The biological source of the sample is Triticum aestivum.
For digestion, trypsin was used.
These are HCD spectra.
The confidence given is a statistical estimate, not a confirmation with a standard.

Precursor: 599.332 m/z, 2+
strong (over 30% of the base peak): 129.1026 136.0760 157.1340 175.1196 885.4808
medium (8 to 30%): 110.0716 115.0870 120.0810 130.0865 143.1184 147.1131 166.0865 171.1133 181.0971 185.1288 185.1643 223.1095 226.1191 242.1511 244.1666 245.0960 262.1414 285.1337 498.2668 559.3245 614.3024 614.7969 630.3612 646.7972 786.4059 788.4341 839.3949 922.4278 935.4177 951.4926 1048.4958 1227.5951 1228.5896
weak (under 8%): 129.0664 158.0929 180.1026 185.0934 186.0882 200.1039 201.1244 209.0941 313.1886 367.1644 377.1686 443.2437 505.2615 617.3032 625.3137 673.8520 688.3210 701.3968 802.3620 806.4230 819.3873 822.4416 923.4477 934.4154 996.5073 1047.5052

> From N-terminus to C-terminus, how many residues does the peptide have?
12 amino acid residues.

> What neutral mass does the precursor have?
1196.649 Da = 2 × (m/z − 1.00728).

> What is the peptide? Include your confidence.
LAQPSAAALAER
Match confidence: very strong

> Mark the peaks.
157.1340 a2 | 158.0929 y1-NH3 | 175.1196 y1 | 185.1288 b2 | 313.1886 b3 | 443.2437 y9^2+ | 498.2668 y10-H2O^2+ | 559.3245 y5 | 630.3612 y6 | 701.3968 y7 | 788.4341 y8 | 885.4808 y9 | 996.5073 y10-NH3

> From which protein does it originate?
plant cystathionine gamma-synthase (LOC123086069, A0A3B6HWV4), residues 103 to 114 (not unique: other genes encoding it, 2).